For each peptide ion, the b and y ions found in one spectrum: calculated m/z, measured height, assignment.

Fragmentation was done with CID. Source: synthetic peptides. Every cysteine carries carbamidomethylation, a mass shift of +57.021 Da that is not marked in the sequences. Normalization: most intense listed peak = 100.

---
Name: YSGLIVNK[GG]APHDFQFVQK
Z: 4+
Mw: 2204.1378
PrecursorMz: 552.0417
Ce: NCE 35
m_z: [251.103, 261.158, 275.171, 308.124, 374.240, 398.721, 406.208, 421.208, 432.235, 456.235, 470.577, 486.921, 495.274, 519.600, 521.308, 524.764, 524.935, 530.793, 534.292, 557.958, 562.286, 573.291, 579.319, 595.653, 608.809, 611.309, 633.361, 644.332, 647.849, 649.367, 652.355, 681.365, 687.018, 705.362, 729.878, 747.404, 778.896, 786.900, 796.435, 836.434, 842.926, 892.976, 911.462, 916.460, 965.994]
height: [9, 1, 1, 2, 3, 1, 1, 8, 1, 3, 5, 9, 3, 8, 7, 21, 32, 7, 25, 2, 2, 23, 1, 24, 33, 3, 7, 2, 5, 13, 100, 53, 2, 3, 13, 2, 8, 39, 3, 36, 2, 8, 2, 1, 1]
label: ["b2", "y4++", "y2", "b3", "y3", "y6++", "y10+++", "b4", "b11+++", "y7++", "b12+++", "y11+++", "b8++", "b13+++", "y4", "y8++", "y12+++", "b9++", "b5", "y13+++", "b14+++", "y9++", "b10++", "y14+++", "y10++", "b15+++", "b6", "b16+++", "b11++", "y5", "y16+++", "y17+++", "b17+++", "b12++", "y11++", "b7", "b13++", "y12++", "y6", "y13++", "b14++", "y14++", "y7", "b15++", "b16++"]

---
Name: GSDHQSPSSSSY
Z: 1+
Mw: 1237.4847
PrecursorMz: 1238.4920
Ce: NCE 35
m_z: [397.147, 525.205, 530.209, 612.237, 627.262, 709.290, 714.294, 796.322, 842.353, 883.354, 970.386, 979.412, 1057.418, 1094.438, 1181.471]
height: [5, 56, 2, 100, 38, 8, 33, 15, 15, 23, 32, 60, 41, 15, 1]
label: ["b4", "b5", "y5", "b6", "y6", "b7", "y7", "b8", "y8", "b9", "b10", "y9", "b11", "y10", "y11"]

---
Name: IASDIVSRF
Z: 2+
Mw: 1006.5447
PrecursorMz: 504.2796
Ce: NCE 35
m_z: [166.086, 185.128, 272.160, 311.190, 322.187, 368.703, 387.187, 409.219, 421.740, 447.738, 508.288, 599.340, 621.372, 686.372, 736.399, 823.431, 842.473, 894.468]
height: [16, 27, 6, 1, 13, 6, 28, 49, 57, 1, 11, 21, 20, 4, 14, 100, 36, 11]
label: ["y1", "b2", "b3", "y5++", "y2", "y6++", "b4", "y3", "b8++", "y8++", "y4", "b6", "y5", "b7", "y6", "y7", "b8", "y8"]

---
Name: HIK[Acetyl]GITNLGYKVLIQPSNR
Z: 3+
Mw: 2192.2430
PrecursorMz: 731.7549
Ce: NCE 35
m_z: [251.150, 357.698, 376.194, 403.730, 414.240, 421.256, 460.272, 463.775, 473.247, 478.277, 488.782, 527.822, 570.314, 591.361, 601.305, 609.354, 634.362, 637.864, 683.896, 692.409, 694.406, 714.389, 740.438, 751.428, 796.980, 801.952, 806.452, 827.473, 858.494, 861.009, 887.005, 909.535, 919.536, 926.542, 953.051, 972.057, 976.557, 1010.073, 1028.599, 1054.637, 1139.621, 1217.700, 1267.716, 1274.722]
height: [10, 1, 2, 4, 2, 4, 4, 2, 33, 2, 4, 8, 2, 9, 28, 5, 4, 6, 39, 5, 6, 52, 7, 3, 7, 4, 10, 49, 5, 13, 32, 1, 14, 37, 2, 100, 15, 2, 19, 7, 29, 5, 3, 4]
label: ["b2", "y6++", "y3", "b7++", "y7++", "b3", "b8++", "y8++", "y4", "b4", "b9++", "y9++", "b10++", "b5", "y5", "y10++", "b11++", "y11++", "b12++", "b6", "y12++", "y6", "b13++", "y13++", "b14++", "y14++", "b7", "y7", "y15++", "b15++", "y16++", "b16++", "b8", "y8", "b17++", "y17++", "b9", "b18++", "y18++", "y9", "b10", "y10", "b11", "y11"]

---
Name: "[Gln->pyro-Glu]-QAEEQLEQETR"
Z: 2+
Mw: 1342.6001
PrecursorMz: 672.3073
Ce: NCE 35
m_z: [276.167, 312.119, 388.201, 405.209, 441.162, 452.230, 516.751, 533.268, 569.220, 581.273, 616.791, 662.310, 682.304, 775.394, 811.347, 903.453, 939.405, 1032.496, 1068.448, 1169.496]
height: [31, 7, 2, 46, 28, 3, 23, 100, 64, 13, 6, 88, 82, 56, 78, 25, 12, 2, 34, 27]
label: ["y2", "b3", "y6++", "y3", "b4", "y7++", "y8++", "y4", "b5", "y9++", "y10++", "y5", "b6", "y6", "b7", "y7", "b8", "y8", "b9", "b10"]

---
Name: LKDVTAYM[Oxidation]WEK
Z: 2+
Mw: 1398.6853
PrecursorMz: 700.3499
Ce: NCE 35
m_z: [242.186, 357.213, 456.282, 462.235, 472.713, 557.329, 609.270, 628.366, 643.808, 772.333, 791.430, 843.371, 938.465, 944.418, 1043.487, 1124.544, 1158.514, 1253.587]
height: [15, 14, 18, 7, 3, 9, 13, 15, 33, 30, 10, 37, 5, 84, 33, 4, 100, 13]
label: ["b2", "b3", "b4", "y3", "y7++", "b5", "y4", "b6", "y10++", "y5", "b7", "y6", "b8", "y7", "y8", "b9", "y9", "b10"]